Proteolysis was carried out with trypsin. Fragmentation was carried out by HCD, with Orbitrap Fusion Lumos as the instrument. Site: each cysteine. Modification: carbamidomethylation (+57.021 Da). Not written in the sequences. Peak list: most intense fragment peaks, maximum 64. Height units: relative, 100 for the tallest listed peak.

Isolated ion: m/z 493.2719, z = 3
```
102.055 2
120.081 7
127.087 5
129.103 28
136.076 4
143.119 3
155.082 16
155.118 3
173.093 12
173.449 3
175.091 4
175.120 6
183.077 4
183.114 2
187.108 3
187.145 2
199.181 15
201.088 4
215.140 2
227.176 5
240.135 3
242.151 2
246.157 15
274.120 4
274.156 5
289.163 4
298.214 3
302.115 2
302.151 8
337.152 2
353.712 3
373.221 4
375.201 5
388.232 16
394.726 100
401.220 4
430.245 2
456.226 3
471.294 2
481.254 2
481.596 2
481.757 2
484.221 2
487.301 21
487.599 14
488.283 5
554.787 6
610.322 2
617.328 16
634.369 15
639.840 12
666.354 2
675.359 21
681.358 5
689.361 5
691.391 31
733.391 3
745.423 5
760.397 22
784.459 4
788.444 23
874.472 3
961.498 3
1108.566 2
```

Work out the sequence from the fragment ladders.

The precursor ion (m/z 493.2719, charge 3+) has a neutral mass of 1476.794 Da.

Reading the y ions from the C-terminus, with water plus a proton (19.018) as the start:
y1 175.120: +156.102 = R
y2 246.157: +71.037 = A
y3 375.201: +129.044 = E
y4 488.283: +113.082 = L/I
y5 617.328: +129.045 = E
y6 745.423: +128.095 = K
y7 874.472: +129.049 = E
y8 961.498: +87.026 = S
y9 1108.566: +147.068 = F
Going from the last y ion to the whole peptide (MH+): 369.24 = a stretch of undetermined residues

Partial sequence: <369.24>FSEKELEAR. Read L as L or I.

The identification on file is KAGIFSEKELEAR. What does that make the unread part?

369.24 Da is KAGI, whose residues add up to 369.238.
The peptide's calculated mass is 1476.794 Da.

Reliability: high
Explained peaks:
* 102.06 = immonium E
* 120.08 = immonium F
* 175.12 = y1
* 183.11 = b2-NH3
* 240.14 = b3-NH3
* 242.15 = internal AGI
* 246.16 = y2
* 375.20 = y3
* 481.25 = y8++
* 481.76 = y8++ 13C
* 487.60 = precursor-NH3+++
* 488.28 = y4
* 554.79 = y9++
* 617.33 = y5
* 639.84 = y11++
* 666.35 = y12-H2O++
* 675.36 = y12++
* 733.39 = b7
* 745.42 = y6
* 874.47 = y7
* 961.50 = y8
* 1108.57 = y9